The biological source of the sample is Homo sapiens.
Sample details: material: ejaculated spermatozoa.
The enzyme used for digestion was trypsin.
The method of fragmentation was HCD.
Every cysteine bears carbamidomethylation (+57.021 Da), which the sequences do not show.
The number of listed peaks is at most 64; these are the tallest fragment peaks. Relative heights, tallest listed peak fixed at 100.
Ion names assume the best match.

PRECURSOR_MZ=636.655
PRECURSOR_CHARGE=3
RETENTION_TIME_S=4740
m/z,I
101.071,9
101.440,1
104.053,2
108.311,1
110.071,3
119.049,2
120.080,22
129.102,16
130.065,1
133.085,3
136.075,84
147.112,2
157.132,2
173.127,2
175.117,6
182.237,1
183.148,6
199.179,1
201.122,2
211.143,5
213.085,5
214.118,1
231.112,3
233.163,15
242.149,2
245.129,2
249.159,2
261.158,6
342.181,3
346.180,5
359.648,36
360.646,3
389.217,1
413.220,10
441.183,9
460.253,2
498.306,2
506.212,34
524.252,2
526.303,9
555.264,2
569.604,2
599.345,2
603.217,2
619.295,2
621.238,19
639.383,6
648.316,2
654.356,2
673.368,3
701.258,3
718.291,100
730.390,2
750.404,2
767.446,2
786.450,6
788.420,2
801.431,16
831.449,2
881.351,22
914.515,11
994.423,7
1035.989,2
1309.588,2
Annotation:
m/z 175.117: y1 +R
m/z 346.180: y4 +GGG
m/z 506.212: y5 +C
m/z 621.238: y6 +D
m/z 718.291: y7 +P
m/z 359.648: y7 2+
m/z 881.351: y8 +Y
m/z 441.183: y8 2+
m/z 994.423: y9 +L
m/z 1309.588: y12 +MAL
m/z 261.158: b2 +FL
m/z 389.217: b3 +Q
m/z 599.345: b5 +PL
m/z 730.390: b6 +M
m/z 801.431: b7 +A
m/z 914.515: b8 +L
m/z 603.217: y6-H2O
m/z 701.258: y7-NH3
m/z 233.163: a2
m/z 183.148: int PL-CO
m/z 211.143: int PL
m/z 213.085: int PD
m/z 242.149: int LQ
m/z 245.129: int LM
m/z 342.181: int PLM
m/z 413.220: int PLMA
m/z 526.303: int PLMAL
m/z 639.383: int PLMALL
m/z 101.071: immonium Q
m/z 104.053: immonium M
m/z 120.080: immonium F
m/z 136.075: immonium Y
Candidates, best first:
1. FLQPLMALLYPDCGGGR, 0.99
Elemental formula: C86H134N22O23S2
Calculated mass: 1906.9434 Da
Intensity explained: 85%
Bonds covered: 12 of 16
Protein match: 2-oxoglutarate and iron-dependent oxygenase domain-containing protein 2 (OGFOD2, Q6N063)
Residues: 197-213
Taxon: Homo sapiens
Neutral mass: 1906.943 Da
Order taken from the database: F1-L2, P4-L5